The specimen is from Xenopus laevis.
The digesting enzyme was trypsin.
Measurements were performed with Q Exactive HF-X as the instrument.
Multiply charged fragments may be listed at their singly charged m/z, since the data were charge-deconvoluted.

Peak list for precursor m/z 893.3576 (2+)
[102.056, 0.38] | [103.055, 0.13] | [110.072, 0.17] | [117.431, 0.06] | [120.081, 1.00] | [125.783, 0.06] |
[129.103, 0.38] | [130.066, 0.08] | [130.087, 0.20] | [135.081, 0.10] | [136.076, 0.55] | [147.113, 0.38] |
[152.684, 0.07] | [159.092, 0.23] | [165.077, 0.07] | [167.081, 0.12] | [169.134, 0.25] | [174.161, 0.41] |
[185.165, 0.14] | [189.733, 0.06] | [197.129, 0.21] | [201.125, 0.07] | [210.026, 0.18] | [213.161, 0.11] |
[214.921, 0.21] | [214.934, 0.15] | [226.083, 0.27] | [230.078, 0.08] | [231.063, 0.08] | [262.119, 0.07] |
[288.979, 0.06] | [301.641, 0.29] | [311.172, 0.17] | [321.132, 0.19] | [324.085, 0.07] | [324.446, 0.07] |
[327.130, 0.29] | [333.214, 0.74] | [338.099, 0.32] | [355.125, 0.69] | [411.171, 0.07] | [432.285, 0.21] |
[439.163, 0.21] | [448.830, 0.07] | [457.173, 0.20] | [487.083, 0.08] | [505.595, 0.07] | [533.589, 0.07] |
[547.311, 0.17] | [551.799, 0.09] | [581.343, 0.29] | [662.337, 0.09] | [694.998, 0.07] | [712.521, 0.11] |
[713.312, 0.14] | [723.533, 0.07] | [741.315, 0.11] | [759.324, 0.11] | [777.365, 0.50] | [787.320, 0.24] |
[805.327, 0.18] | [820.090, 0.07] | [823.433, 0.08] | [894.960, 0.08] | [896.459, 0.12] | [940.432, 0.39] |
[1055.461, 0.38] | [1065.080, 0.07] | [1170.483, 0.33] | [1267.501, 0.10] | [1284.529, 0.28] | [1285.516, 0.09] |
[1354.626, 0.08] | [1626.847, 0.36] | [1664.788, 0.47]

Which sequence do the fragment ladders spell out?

A precursor at m/z 893.3576 with charge 2+ means a neutral mass of 1784.701 Da.

y ladder (C-terminus first), start = water + proton (19.018):
y1 147.113: +128.095 = K
y3 333.214: +186.101 = perhaps S + V (order unknown)
y4 432.285: +99.071 = V
y5 547.311: +115.026 = D
y6 662.337: +115.026 = D
y7 777.365: +115.028 = D
y8 940.432: +163.067 = Y
y9 1055.461: +115.029 = D
y10 1170.483: +115.022 = D
y11 1284.529: +114.046 = N
Gap from the last y ion to MH+: 501.18 = a gap, left open

b series, N-terminal residue first, counted from a proton (1.007):
b? 226.083: +225.076 = a gap, left open
b? 355.125: +129.042 = E

Across the two ladders, b 355.125 to the complement of y 1284.529: 147.06 = F

From these steps alone: {225.076}EFNDDYDDDV{186.101}K.

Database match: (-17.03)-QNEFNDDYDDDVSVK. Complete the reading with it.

The gap of 225.076 is (-17.03)-QN, calculated 225.075.
The gap of 186.101 is SV, calculated 186.100.
Its calculated mass is 1784.701 Da, and the precursor gives 1784.701.

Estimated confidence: 99%
Fragment annotation:
102.056 imm. E
120.081 imm. F
129.103 y1-H2O
130.087 y1-NH3
136.076 imm. Y
147.113 y1
226.083 b2
230.078 int(ND)
231.063 int(DD)
262.119 int(FN)
327.130 a3
333.214 y3
338.099 b3-NH3
355.125 b3
432.285 y4
547.311 y5
662.337 y6
777.365 y7
940.432 y8
1055.461 y9
1170.483 y10
1267.501 y11-NH3
1284.529 y11